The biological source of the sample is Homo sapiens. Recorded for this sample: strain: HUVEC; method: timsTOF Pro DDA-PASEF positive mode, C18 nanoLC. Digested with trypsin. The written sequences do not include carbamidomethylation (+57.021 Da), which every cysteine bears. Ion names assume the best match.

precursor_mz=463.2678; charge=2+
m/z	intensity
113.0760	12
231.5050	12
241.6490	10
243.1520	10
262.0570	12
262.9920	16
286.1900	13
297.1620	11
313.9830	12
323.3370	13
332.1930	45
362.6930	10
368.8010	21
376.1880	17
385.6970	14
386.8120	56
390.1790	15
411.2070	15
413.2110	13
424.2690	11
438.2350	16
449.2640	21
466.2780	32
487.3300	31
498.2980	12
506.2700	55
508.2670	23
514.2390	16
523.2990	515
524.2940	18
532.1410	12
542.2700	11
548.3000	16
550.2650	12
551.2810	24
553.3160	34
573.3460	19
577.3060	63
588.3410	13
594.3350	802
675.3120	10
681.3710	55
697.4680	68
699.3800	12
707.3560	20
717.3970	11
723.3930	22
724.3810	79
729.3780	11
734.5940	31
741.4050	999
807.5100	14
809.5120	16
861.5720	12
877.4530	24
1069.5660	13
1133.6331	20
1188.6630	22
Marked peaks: 466.28 is y3+ | 523.30 is y4+ | 594.34 is y5+ | 741.41 is y6+ | 332.19 is b3+ | 286.19 is y2-NH3+ | 506.27 is y4-NH3+ | 577.31 is y5-NH3+ | 724.38 is y6-NH3+ | 362.69 is y6-NH3++
Interpretation: AIFAGYKR
Est. probability: 0.99
Other contenders: nothing close
Elemental formula: C44H68N12O10
Calculated mass: 924.5181 Da
Precursor error: +3.1 ppm
Organism: Homo sapiens
Stretches of unproven order: A1-I2, Y6-R8